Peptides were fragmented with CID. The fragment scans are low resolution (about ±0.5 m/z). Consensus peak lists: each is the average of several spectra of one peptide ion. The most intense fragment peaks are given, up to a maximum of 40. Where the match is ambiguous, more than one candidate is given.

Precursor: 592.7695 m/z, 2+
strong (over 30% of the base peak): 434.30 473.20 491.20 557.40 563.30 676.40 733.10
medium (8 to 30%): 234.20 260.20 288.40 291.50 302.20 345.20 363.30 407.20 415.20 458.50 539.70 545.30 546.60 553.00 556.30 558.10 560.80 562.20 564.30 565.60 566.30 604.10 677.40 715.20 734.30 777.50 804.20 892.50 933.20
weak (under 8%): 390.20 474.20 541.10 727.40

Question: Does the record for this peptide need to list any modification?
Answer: No modifications to list.

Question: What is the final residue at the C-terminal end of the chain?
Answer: Lysine (K).

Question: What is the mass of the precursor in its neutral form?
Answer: From (m/z − 1.00728) × 2 we get 1183.524 Da.

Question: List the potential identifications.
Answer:
1. EYDTLEAESK [99%]

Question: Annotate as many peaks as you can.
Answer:
234.20 → y2
363.30 → y3
434.30 → y4
563.30 → y5
676.40 → y6
777.50 → y7
892.50 → y8
345.20 → y3-H2O
545.30 → y5-H2O
390.20 → b3-H2O
491.20 → b4-H2O
564.30 → y5 isotope
677.40 → y6 isotope

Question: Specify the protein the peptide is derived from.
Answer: Hsp90 co-chaperone Cdc37 (cdc37, O94740), residues 157 to 166.

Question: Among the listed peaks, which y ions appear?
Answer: y2, y3, y4, y5, y6, y7 and y8.